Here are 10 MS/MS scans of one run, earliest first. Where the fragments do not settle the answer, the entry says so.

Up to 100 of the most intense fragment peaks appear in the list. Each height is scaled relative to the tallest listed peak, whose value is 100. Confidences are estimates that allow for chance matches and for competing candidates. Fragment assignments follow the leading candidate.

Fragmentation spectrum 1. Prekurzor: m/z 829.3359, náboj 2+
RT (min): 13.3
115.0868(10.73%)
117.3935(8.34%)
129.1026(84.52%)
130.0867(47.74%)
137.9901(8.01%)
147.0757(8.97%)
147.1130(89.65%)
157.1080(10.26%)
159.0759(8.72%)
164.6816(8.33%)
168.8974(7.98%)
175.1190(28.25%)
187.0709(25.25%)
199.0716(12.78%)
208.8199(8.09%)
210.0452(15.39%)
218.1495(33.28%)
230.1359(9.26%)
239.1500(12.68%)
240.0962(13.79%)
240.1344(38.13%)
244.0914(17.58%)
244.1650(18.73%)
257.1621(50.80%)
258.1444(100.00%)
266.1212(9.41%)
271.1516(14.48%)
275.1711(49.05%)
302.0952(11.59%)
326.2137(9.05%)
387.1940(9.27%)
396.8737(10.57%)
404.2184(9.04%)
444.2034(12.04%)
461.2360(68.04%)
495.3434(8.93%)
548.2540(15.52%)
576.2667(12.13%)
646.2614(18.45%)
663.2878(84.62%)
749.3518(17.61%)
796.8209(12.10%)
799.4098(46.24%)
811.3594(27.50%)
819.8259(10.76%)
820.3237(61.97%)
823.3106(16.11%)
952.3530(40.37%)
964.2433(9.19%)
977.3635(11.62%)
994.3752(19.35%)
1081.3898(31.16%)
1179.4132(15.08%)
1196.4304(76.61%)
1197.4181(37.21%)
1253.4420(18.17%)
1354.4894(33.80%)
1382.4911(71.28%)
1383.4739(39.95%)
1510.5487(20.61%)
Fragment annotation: 147.11 y(1), 275.17 y(2), 404.22 y(3), 461.24 y(4), 576.27 y(5), 994.38 y(8), 271.15 b(2), 548.25 b(4), 663.29 b(5), 823.31 b(6), 952.35 b(7), 1081.39 b(8), 1196.43 b(9), 1253.44 b(10), 1382.49 b(11), 1510.55 b(12), 129.10 y(1)-H2O, 130.09 y(1)-NH3, 257.16 y(2)-H2O, 258.14 y(2)-NH3, 387.19 y(3)-NH3, 444.20 y(4)-NH3, 977.36 y(8)-NH3, 646.26 b(5)-NH3, 1179.41 b(9)-NH3, 1354.49 a(11), 819.83 parent-H2O++, 820.32 parent-NH3++, 159.08 internal GE-CO, 187.07 internal GE
Match: RNYNDC(cam)EEDGEQK via the M+1 peak
How sure: confident
PTMs: carbamidomethylation on C6
Molecular formula: C64H97N21O29S
Matched intensity: 69%

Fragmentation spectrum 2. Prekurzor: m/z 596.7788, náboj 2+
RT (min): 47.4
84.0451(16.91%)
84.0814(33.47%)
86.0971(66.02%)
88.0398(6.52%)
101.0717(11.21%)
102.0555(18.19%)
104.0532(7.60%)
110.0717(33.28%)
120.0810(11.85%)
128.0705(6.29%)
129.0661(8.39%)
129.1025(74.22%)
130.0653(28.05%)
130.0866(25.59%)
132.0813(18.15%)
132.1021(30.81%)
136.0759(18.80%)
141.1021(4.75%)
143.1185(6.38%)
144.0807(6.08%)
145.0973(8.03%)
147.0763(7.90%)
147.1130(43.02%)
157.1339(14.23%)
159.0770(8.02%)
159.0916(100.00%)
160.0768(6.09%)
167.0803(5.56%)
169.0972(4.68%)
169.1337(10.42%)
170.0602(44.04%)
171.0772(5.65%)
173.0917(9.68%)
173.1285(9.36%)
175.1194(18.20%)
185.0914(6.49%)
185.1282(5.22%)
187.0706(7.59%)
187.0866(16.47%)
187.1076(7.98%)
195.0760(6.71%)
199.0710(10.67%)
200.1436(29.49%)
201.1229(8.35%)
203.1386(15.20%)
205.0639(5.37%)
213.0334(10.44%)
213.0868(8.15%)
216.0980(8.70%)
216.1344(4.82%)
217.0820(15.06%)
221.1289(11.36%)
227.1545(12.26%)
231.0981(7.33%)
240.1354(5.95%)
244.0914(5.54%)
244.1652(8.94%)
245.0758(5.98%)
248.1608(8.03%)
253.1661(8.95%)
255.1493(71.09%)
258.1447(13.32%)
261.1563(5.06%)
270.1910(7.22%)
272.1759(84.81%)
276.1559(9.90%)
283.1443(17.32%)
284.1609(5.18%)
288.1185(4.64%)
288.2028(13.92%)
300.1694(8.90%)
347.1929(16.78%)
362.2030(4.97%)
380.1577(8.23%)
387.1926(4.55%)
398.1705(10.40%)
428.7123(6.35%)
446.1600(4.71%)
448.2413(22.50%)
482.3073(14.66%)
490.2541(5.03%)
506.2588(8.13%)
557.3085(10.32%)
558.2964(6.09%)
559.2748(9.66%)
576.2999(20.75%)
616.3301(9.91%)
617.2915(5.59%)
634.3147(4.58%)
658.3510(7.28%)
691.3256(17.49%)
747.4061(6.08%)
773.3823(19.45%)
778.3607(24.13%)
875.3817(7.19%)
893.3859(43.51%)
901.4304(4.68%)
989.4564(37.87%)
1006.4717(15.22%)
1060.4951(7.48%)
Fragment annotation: 147.11 y(1), 276.16 y(2), 347.19 y(3), 448.24 y(4), 576.30 y(5), 691.33 y(6), 778.36 y(7), 893.39 y(8), 1006.47 y(9), 300.17 b(2), 129.10 y(1)-H2O, 130.09 y(1)-NH3, 258.14 y(2)-H2O, 559.27 y(5)-NH3, 875.38 y(8)-H2O, 272.18 a(2), 84.05 Imm-E-H2O, 84.08 Imm-K-NH3, 86.10 Imm-L/I, 88.04 Imm-D, 101.07 Imm-Q, 102.06 Imm-E, 159.09 Imm-W
Match: WLDSN(deam)QTAEK
How sure: confident
PTMs: deamidation on N5
Molecular formula: C51H77N13O20
Matched intensity: 44%

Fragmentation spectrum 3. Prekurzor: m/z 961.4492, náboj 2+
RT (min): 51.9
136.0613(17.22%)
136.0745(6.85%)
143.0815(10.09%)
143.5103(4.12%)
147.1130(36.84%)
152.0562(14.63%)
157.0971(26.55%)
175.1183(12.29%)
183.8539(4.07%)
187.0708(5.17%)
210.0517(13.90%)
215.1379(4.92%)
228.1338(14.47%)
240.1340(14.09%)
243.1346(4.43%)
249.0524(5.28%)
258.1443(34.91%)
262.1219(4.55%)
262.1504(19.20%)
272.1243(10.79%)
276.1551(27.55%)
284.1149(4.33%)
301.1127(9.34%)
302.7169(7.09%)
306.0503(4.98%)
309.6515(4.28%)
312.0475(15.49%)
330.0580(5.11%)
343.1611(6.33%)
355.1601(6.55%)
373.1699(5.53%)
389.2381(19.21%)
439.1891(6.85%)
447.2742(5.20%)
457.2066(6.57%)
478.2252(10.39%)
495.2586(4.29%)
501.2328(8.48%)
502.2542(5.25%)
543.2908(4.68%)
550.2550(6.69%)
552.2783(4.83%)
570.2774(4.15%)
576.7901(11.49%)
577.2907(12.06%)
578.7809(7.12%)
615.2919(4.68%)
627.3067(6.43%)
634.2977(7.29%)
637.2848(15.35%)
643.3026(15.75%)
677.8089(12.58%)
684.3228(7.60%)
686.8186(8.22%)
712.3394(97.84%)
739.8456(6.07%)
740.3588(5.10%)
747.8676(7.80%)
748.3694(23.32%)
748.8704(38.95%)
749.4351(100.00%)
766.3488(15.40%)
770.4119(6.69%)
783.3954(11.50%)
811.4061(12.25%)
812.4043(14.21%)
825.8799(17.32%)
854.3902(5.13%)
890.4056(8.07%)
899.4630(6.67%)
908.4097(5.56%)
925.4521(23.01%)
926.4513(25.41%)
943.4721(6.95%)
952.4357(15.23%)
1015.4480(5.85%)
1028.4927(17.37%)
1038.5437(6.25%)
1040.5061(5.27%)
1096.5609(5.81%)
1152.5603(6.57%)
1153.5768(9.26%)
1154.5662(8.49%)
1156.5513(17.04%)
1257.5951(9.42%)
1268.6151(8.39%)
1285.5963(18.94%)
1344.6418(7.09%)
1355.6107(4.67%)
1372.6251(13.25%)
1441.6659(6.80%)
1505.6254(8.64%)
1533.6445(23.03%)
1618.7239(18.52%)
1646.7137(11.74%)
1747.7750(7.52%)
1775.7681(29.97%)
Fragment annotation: none
Match: no confident match

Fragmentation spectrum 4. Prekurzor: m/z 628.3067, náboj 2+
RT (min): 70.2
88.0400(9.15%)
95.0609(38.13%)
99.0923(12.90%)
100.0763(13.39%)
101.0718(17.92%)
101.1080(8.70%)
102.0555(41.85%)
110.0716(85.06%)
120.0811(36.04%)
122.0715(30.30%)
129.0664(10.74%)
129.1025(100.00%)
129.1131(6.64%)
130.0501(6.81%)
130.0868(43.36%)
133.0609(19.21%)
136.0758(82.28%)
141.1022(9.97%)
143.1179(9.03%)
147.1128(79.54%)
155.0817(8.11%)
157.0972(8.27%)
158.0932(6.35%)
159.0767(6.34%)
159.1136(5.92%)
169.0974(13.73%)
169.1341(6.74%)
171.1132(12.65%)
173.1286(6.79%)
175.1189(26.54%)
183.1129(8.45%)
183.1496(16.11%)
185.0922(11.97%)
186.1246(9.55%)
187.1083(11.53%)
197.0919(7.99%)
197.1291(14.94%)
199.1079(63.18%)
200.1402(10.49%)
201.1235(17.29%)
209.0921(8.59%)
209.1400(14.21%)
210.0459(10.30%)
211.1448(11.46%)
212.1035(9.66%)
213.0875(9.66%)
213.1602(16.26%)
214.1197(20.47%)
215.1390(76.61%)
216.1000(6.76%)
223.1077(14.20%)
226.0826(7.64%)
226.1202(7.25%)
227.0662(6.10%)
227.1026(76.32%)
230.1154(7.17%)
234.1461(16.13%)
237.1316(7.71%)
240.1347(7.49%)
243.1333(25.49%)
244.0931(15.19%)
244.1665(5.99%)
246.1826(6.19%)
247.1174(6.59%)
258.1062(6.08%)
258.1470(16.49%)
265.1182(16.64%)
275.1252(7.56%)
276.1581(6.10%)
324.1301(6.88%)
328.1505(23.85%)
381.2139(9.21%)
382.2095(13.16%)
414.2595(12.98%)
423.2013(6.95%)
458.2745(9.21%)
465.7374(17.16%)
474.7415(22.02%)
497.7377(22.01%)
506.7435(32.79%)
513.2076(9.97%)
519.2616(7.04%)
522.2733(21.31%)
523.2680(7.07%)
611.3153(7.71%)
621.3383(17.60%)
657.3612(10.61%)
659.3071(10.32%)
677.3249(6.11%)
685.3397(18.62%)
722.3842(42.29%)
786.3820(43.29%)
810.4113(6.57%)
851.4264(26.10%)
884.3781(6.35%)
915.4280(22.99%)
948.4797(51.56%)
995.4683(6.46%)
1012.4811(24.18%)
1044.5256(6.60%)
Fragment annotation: 175.12 y(1), 522.27 y(4), 685.34 y(5), 786.38 y(6), 915.43 y(7), 1012.48 y(8), 506.74 y(8)++, 243.13 b(2), 158.09 y(1)-NH3, 458.27 y(4)-CH4SO, 621.34 y(5)-CH4SO, 722.38 y(6)-CH4SO, 851.43 y(7)-CH4SO, 948.48 y(8)-CH4SO, 995.47 y(8)-NH3, 474.74 y(8)-CH4SO++, 497.74 y(8)-H2O++, 215.14 a(2), 328.15 internal PET, 102.06 Imm-E, 129.11 Imm-R, 136.08 Imm-Y
Match: LEPETYSLM(ox)R via the M+1 peak
How sure: confident
PTMs: oxidation on M9
Molecular formula: C54H87N13O19S
Matched intensity: 34%

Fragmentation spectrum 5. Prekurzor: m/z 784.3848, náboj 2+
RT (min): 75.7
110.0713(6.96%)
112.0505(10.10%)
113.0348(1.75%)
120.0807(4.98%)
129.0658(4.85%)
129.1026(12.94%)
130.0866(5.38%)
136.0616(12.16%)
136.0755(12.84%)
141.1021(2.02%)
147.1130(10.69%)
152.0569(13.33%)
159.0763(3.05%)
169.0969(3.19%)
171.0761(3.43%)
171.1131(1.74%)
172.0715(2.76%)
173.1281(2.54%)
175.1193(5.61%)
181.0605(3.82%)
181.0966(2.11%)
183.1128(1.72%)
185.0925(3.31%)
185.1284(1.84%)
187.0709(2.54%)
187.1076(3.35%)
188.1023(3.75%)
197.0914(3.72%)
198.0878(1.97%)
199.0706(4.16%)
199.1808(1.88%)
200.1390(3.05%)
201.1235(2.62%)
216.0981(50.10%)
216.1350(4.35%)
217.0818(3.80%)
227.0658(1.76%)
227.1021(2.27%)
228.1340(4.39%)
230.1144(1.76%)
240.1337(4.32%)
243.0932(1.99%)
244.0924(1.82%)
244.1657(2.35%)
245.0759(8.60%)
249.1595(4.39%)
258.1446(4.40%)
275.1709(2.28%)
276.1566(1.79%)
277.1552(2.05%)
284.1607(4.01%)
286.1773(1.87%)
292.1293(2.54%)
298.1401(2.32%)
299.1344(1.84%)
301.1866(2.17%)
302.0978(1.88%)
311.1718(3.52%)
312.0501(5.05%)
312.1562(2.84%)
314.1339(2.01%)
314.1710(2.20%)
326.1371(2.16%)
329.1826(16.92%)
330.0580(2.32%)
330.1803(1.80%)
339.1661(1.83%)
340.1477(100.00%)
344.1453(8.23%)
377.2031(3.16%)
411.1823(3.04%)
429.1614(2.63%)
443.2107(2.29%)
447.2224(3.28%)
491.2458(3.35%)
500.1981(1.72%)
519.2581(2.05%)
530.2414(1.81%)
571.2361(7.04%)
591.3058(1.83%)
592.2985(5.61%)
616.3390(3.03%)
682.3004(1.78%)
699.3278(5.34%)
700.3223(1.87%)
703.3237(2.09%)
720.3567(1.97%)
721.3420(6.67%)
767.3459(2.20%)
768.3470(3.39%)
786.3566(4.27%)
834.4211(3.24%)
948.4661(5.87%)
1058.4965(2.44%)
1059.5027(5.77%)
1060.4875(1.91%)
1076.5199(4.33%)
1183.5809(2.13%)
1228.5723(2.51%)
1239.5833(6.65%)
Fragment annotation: 147.11 y(1), 276.16 y(2), 377.20 y(3), 491.25 y(4), 592.30 y(5), 721.34 y(6), 834.42 y(7), 948.47 y(8), 1076.52 y(9), 1239.58 y(10), 216.10 b(2), 329.18 b(3), 129.10 y(1)-H2O, 130.09 y(1)-NH3, 258.14 y(2)-H2O, 703.32 y(6)-H2O, 198.09 b(2)-H2O, 199.07 b(2)-NH3, 311.17 b(3)-H2O, 312.16 b(3)-NH3, 1059.50 b(9)-H2O, 1060.49 b(9)-NH3, 188.10 a(2), 301.19 a(3), 519.26 internal NLYQ, 136.08 Imm-Y
Match: TNLYQNLETNTQ(deam)K
How sure: probable
Alternative assignments: TNLYQNLETN(deam)TQK (unlikely)
The fragments leave the site open.
PTMs: deamidation on Q12
Molecular formula: C66H106N18O26
Matched intensity: 35%

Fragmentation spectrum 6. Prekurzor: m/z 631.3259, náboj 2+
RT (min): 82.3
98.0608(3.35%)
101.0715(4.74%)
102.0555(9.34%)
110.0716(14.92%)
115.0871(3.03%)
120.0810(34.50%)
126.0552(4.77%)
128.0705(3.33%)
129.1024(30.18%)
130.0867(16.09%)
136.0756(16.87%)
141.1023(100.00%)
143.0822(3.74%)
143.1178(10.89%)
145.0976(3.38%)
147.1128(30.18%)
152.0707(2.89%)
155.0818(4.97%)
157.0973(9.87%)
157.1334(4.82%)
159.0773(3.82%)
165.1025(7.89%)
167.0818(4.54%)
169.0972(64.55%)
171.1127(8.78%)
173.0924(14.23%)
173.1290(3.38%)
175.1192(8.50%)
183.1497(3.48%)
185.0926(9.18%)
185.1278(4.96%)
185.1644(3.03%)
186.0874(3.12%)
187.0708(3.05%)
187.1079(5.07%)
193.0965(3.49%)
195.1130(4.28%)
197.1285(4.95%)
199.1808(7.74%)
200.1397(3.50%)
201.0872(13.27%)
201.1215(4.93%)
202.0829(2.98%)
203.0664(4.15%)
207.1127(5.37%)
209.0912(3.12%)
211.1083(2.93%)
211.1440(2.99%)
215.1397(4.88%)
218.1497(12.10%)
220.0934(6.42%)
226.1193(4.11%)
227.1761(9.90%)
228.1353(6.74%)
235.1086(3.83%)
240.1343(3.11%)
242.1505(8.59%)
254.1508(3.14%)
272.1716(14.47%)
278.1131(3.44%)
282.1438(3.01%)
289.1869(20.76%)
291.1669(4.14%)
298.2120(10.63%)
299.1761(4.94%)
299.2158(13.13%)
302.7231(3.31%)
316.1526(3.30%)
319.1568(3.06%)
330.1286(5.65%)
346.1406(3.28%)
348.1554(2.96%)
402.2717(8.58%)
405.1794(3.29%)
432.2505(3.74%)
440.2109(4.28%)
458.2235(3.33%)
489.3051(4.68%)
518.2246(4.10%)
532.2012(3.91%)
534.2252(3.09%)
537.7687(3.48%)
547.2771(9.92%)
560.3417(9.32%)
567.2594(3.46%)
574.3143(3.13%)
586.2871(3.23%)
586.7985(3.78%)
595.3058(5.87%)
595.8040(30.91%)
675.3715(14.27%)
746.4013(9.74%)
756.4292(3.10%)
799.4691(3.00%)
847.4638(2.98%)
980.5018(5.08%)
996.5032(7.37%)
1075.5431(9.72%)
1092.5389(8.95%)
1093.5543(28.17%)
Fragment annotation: 147.11 y(1), 218.15 y(2), 289.19 y(3), 402.27 y(4), 489.31 y(5), 560.34 y(6), 675.37 y(7), 746.40 y(8), 980.50 y(10), 1093.55 y(11), 547.28 y(11)++, 595.80 y(12)++, 169.10 b(2), 282.14 b(3), 129.10 y(1)-H2O, 130.09 y(1)-NH3, 200.14 y(2)-H2O, 201.12 y(2)-NH3, 1075.54 y(11)-H2O, 586.80 y(12)-H2O++, 141.10 a(2), 254.15 a(3), 115.09 internal AA-CO, 143.08 internal AA, 157.13 internal IA-CO, 159.08 internal AS, 173.09 internal P(ox)S-CO, 185.13 internal IA, 187.07 internal AD, 201.09 internal P(ox)S, 207.11 internal SF-CO, 211.11 internal PP(ox), 235.11 internal SF, 348.16 internal P(ox)SF, 405.18 internal FADA, 120.08 Imm-F
Match: APP(ox)SFADASIAAK
How sure: probable
PTMs: oxidation on P3
Molecular formula: C56H88N14O19
Matched intensity: 59%

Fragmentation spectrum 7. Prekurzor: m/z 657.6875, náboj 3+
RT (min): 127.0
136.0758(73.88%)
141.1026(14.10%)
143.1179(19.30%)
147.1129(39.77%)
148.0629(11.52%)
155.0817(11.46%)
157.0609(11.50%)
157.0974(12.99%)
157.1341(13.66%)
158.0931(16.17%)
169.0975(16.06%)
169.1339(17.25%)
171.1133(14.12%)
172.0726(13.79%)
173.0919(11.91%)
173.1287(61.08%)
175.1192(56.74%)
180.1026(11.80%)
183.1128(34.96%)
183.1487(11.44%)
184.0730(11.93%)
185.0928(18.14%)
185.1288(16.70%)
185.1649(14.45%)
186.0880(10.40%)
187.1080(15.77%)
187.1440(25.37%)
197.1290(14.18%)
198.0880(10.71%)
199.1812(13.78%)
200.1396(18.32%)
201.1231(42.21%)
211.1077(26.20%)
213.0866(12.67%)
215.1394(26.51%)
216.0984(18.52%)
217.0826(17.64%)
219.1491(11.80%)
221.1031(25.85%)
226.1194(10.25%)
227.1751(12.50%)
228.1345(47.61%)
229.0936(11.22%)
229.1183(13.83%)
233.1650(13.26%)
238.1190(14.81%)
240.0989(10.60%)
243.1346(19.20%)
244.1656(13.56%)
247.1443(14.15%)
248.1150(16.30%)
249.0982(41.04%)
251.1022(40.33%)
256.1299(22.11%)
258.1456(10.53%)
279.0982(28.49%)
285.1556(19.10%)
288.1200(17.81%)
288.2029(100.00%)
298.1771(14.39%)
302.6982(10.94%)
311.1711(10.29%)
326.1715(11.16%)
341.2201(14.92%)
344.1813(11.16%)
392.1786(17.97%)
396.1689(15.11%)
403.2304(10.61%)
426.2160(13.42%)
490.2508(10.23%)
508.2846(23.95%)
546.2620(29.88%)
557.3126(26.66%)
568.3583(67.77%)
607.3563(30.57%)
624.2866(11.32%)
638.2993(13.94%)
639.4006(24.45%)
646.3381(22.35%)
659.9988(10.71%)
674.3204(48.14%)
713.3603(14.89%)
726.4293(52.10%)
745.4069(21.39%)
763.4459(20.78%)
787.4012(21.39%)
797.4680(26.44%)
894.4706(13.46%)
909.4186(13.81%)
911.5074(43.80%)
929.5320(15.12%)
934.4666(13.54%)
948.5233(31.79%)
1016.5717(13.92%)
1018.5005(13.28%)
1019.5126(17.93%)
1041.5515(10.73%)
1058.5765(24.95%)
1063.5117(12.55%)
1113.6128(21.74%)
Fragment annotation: 147.11 y(1), 244.17 y(2), 568.36 y(5), 639.40 y(6), 726.43 y(7), 797.47 y(8), 911.51 y(9), 1058.58 y(10), 228.13 b(2), 211.11 b(2)-NH3, 311.17 b(3)-H2O, 894.47 b(9)-H2O, 200.14 a(2)
Match: LNTDALGNLFNASAPARPK via the M+1 peak
How sure: possible
Alternative assignments: LNTDALGN(deam)LFNASAPARPK (unlikely)
A deamidated peptide is hard to tell from a heavier isotope of the unmodified one.

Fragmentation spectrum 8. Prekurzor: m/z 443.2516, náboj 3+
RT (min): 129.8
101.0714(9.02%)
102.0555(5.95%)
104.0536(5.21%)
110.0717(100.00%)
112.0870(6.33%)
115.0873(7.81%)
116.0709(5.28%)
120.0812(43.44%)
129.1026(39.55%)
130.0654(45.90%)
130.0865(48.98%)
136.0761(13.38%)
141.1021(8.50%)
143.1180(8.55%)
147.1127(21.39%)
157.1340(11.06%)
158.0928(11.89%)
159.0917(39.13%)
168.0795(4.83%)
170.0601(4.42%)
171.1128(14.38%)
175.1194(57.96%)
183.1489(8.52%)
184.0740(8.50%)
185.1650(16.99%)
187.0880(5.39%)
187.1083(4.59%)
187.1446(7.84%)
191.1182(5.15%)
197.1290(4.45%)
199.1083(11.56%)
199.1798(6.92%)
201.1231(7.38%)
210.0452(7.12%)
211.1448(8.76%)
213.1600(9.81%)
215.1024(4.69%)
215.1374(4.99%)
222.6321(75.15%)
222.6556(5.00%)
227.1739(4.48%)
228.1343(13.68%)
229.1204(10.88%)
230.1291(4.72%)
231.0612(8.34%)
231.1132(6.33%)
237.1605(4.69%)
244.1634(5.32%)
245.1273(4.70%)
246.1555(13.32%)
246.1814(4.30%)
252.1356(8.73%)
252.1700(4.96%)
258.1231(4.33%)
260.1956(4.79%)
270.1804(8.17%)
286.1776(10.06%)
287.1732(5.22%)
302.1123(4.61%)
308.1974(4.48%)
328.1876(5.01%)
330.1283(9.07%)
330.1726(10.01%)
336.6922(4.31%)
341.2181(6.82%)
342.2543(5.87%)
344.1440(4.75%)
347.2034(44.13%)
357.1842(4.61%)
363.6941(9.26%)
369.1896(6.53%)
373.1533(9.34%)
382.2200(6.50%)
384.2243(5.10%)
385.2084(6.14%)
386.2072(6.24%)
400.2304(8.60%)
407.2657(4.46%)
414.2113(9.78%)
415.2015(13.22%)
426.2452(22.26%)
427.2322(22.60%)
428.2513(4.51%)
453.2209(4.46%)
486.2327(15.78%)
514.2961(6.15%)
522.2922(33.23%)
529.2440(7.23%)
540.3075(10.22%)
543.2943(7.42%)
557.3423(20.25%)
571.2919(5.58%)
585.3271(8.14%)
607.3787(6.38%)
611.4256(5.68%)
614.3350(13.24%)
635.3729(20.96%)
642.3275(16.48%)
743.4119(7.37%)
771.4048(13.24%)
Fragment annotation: 175.12 y(1), 246.16 y(2), 347.20 y(3), 222.63 y(4)++, 557.34 y(5), 286.18 b(2), 514.30 b(4), 771.40 b(6), 386.21 b(6)++, 158.09 y(1)-NH3, 330.17 y(3)-NH3, 426.25 y(4)-H2O, 427.23 y(4)-NH3, 540.31 y(5)-NH3, 743.41 a(6), 373.15 internal DWA, 415.20 internal LDW, 486.23 internal LDWA, 112.09 Imm-R-NH3, 159.09 Imm-W
Match: VK(cm)LDWALPTAR
How sure: likely

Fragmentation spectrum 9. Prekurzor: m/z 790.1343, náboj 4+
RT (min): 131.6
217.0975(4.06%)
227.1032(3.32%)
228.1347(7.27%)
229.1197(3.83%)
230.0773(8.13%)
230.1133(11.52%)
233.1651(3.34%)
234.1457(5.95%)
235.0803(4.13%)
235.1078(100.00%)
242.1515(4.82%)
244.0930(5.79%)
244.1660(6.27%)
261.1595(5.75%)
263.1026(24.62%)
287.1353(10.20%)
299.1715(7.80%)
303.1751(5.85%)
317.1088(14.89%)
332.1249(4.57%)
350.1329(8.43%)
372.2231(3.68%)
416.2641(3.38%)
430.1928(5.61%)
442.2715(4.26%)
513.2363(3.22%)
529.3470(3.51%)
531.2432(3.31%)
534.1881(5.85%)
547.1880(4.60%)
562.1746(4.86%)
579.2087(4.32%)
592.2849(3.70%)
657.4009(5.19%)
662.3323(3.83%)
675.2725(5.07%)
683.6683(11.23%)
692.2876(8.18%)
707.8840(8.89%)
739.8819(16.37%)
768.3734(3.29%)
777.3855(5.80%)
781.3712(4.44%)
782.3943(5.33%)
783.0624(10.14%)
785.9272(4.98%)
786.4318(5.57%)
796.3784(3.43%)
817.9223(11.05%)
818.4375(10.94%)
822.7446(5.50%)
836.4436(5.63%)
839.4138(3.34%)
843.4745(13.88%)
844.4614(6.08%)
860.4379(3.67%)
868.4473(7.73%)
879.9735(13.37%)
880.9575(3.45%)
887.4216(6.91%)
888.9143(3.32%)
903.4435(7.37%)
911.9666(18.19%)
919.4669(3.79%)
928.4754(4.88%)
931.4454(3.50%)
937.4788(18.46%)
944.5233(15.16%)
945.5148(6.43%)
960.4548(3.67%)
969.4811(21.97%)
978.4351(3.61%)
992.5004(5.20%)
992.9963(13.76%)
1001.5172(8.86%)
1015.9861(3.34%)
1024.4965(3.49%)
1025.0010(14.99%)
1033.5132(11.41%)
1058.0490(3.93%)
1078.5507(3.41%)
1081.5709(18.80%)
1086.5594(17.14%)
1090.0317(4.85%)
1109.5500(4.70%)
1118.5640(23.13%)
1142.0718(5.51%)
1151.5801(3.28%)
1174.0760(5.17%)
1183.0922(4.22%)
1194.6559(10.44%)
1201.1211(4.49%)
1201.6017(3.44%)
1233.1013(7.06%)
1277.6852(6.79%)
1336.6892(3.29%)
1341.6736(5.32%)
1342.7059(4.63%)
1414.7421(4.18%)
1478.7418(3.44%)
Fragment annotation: 303.18 y(2), 416.26 y(3), 529.35 y(4), 657.40 y(5), 786.43 y(6), 843.47 y(7), 944.52 y(8), 1081.57 y(9), 1194.66 y(10), 1341.67 y(11), 1478.74 y(12), 739.88 y(12)++, 817.92 y(14)++, 868.45 y(15)++, 911.97 y(16)++, 969.48 y(17)++, 1033.51 y(18)++, 1090.03 y(19)++, 1118.56 y(20)++, 1233.10 y(22)++, 263.10 b(2), 350.13 b(3), 579.21 b(5), 692.29 b(6), 978.44 b(9), 662.33 y(11)-H2O++, 707.88 y(12)-CH4SO++, 785.93 y(14)-CH4SO++, 836.44 y(15)-CH4SO++, 903.44 y(16)-NH3++, 937.48 y(17)-CH4SO++, 960.45 y(17)-H2O++, 1024.50 y(18)-H2O++, 1025.00 y(18)-NH3++, 1058.05 y(19)-CH4SO++, 1086.56 y(20)-CH4SO++, 1109.55 y(20)-H2O++, 1174.08 y(21)-NH3++, 332.12 b(3)-H2O, 562.17 b(5)-NH3, 675.27 b(6)-NH3, 235.11 a(2), 228.13 internal NL, 230.08 internal DN, 230.11 internal TQ, 242.15 internal LQ, 244.09 internal QD, 287.14 internal TQG, 299.17 internal QGL, 317.11 internal SDN, 430.19 internal SDNL
Match: DFSDNLTQGLQDSTGVHM(ox)IHTGEQLLQR via the M+1 peak
How sure: probable
PTMs: oxidation on M18
Molecular formula: C132H210N40O48S
Matched intensity: 68%

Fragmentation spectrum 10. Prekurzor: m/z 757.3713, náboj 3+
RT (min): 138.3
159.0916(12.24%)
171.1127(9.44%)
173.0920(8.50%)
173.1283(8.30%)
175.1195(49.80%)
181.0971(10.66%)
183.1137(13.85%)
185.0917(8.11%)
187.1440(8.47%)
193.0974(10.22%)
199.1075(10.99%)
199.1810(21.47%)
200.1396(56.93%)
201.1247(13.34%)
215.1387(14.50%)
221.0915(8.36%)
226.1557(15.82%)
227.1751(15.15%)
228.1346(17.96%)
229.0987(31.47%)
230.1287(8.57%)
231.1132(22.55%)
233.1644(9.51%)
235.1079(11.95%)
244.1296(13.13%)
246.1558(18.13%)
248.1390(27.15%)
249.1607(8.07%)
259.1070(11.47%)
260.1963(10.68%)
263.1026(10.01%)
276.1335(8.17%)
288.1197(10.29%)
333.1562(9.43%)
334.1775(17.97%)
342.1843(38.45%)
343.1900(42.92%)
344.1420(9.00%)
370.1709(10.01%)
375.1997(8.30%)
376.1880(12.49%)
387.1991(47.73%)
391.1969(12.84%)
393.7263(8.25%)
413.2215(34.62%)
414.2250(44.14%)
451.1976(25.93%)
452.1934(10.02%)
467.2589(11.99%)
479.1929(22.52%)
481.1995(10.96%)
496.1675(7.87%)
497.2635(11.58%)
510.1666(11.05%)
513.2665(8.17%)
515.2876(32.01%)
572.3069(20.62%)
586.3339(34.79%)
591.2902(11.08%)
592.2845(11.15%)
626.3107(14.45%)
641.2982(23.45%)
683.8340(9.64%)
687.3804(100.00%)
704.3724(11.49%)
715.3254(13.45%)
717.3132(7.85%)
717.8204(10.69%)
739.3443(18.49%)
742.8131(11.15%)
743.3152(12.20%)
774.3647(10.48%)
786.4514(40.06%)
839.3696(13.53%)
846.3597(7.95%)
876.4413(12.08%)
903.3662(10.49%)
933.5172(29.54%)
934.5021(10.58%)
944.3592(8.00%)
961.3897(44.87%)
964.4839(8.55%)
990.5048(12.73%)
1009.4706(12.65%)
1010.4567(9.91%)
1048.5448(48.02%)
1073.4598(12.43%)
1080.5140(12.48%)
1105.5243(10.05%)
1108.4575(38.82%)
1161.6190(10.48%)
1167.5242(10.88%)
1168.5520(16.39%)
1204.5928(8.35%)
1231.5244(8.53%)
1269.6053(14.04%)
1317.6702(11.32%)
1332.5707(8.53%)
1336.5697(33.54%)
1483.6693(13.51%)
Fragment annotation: 175.12 y(1), 387.20 y(3), 515.29 y(4), 586.33 y(5), 687.38 y(6), 786.45 y(7), 393.73 y(7)++, 933.52 y(8), 467.26 y(8)++, 1048.54 y(9), 1161.62 y(10), 226.16 b(2), 513.27 b(5), 715.33 b(7), 846.36 b(8), 961.39 b(9), 481.20 b(9)++, 1108.46 b(10), 1336.57 b(12), 1483.67 b(13), 370.17 y(3)-NH3, 572.31 y(10)-H2O++, 944.36 b(9)-NH3, 288.12 internal TAD, 376.19 internal DFL
Match: KPTADDSMDFLDFVTAKPDR via the M+1 peak
How sure: confident
PTMs: none
Molecular formula: C99H153N25O34S
Matched intensity: 38%

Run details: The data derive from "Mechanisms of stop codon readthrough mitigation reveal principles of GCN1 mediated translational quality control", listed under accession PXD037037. Organisms in this study: Caenorhabditis elegans and Homo sapiens. Protease used: trypsin. The mass spectrometer used was Q Exactive HF, with HCD as the fragmentation method.